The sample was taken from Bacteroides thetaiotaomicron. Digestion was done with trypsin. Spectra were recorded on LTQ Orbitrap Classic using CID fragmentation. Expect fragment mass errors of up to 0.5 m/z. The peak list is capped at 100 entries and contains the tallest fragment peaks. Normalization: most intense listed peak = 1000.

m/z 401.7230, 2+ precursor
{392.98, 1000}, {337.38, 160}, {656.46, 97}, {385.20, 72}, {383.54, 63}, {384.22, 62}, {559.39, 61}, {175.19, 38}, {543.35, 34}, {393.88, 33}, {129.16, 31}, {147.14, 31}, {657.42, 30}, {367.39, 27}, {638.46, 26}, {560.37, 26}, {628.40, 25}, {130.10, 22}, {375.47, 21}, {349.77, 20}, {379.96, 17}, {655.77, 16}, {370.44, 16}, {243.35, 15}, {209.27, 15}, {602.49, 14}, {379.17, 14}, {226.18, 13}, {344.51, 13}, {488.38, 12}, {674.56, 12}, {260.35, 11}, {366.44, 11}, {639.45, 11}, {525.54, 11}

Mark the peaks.
m/z 129.16: y1-H2O
m/z 147.14: y1
m/z 392.98: parent-H2O 2+
m/z 543.35: b5
m/z 559.39: y5
m/z 560.37: y5 iso1
m/z 628.40: a6
m/z 638.46: b6-H2O
m/z 656.46: b6

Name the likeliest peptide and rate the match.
{"KDGNQIK": "fairly high"}

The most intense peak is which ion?
m/z: 392.98 | Ion: parent-H2O 2+ | Description: the whole peptide after loss of water

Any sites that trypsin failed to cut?
Number missed: 1, directly after K1.